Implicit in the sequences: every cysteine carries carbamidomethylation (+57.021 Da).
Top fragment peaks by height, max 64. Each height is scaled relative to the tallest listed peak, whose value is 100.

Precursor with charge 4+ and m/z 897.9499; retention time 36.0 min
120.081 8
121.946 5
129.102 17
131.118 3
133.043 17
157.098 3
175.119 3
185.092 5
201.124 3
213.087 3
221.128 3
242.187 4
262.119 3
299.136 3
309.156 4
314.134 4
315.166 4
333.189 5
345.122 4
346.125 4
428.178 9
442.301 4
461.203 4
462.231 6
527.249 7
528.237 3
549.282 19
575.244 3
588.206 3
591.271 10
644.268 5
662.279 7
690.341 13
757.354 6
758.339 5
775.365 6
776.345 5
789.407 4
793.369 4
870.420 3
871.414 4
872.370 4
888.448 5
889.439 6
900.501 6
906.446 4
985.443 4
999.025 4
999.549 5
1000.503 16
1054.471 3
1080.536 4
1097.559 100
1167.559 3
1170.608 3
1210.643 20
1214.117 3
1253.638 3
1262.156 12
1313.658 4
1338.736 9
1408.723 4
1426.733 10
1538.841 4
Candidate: ETTFNSLLCPSGGEVSEELSLKLPPNVVEESAR
Estimated probability: 0.90
Modified residues: only the fixed ones
Molecular formula: C154H250N40O56S
Error: +1.1 ppm
Intensity explained: 77%
Species: Homo sapiens
Observed mass: 3587.770 Da
Residues the ladder does not order: E1-L7, P10-V15, S16-L19, S20-L21, P25-N26, S31-A32
Annotation: y10 at 1097.559, y11 at 1210.643, y10++ at 549.282, imm. C(cam) at 133.043, y9 at 1000.503, y6 at 690.341, y24++ at 1262.156, y5 at 591.271, internal-PSGGE at 428.178, y12 at 1338.736, imm. F at 120.081, b6-H2O at 662.279, internal-PSGGEV at 527.249, b8-NH3 at 889.439, b7-H2O at 775.365, y4 at 462.231, internal-PS at 185.092, b7-NH3 at 776.345, y3 at 333.189, b8-H2O at 888.448, y7 at 789.407, internal-LSLK at 442.301, b3-H2O at 314.134, b4-H2O at 461.203, b7 at 793.369, internal-PPN at 309.156, b8 at 906.446, y14 at 1538.841, y10-NH3 at 1080.536, internal-LK at 242.187, internal-SEE at 346.125, internal-NSL at 315.166, internal-CPS at 345.122, y18++ at 999.025, b5-H2O at 575.244, internal-SL at 201.124, internal-PSGG at 299.136, y24-NH3++ at 1253.638, internal-FN at 262.119, internal-PS-CO at 157.098, y1 at 175.119, b2-H2O at 213.087

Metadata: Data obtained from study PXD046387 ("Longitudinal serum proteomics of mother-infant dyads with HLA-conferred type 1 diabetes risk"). The biological source of the sample is Homo sapiens. Digested with trypsin. Acquisition: HCD on Q Exactive HF.